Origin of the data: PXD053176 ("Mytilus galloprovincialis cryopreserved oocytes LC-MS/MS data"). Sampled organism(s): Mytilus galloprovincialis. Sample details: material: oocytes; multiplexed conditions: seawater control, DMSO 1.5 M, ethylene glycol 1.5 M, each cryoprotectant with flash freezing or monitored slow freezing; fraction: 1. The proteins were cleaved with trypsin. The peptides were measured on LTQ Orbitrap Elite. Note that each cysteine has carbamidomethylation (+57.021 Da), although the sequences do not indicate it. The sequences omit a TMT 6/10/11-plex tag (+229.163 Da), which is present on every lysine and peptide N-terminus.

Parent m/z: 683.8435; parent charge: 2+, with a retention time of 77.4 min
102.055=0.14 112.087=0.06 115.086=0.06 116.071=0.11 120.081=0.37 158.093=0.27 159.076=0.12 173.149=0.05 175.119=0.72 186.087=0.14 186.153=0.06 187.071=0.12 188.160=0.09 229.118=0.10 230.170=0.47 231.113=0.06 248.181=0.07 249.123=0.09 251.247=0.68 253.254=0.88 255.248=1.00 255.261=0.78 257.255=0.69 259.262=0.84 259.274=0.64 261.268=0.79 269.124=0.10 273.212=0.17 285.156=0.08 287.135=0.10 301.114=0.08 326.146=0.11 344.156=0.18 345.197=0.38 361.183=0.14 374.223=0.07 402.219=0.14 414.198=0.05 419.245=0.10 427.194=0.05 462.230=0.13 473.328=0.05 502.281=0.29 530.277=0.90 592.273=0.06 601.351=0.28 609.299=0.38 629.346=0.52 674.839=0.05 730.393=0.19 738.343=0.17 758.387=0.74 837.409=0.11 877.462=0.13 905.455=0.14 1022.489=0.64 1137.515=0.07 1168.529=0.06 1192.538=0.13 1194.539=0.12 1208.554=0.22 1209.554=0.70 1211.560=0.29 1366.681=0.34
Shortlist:
1. DGQVEFTGER 0.99
Molecular formula: C55[13C]4H92N15[15N]O21; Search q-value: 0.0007; Precursor neutral mass: 1365.672 Da; Residues the ladder does not order: G8-E9
Annotation: {"E immonium": 102.055, "R-17 immonium": 112.087, "F immonium": 120.081, "y1-17": 158.093, "y1": 175.119, "cleaved tag": 230.170, "internal GQV": 285.156, "y2-17": 287.135, "y3-17": 344.156, "b1": 345.197, "y3": 361.183, "a2": 374.223, "b2": 402.219, "internal GQVE": 414.198, "y4": 462.230, "a3": 502.281, "b3": 530.277, "y5-17": 592.273, "a4": 601.351, "y5": 609.299, "b4": 629.346, "precursor-18^2": 674.839, "a5": 730.393, "y6": 738.343, "b5": 758.387, "y7": 837.409, "a6": 877.462, "b6": 905.455, "y9": 1022.489, "precursor": 1366.681}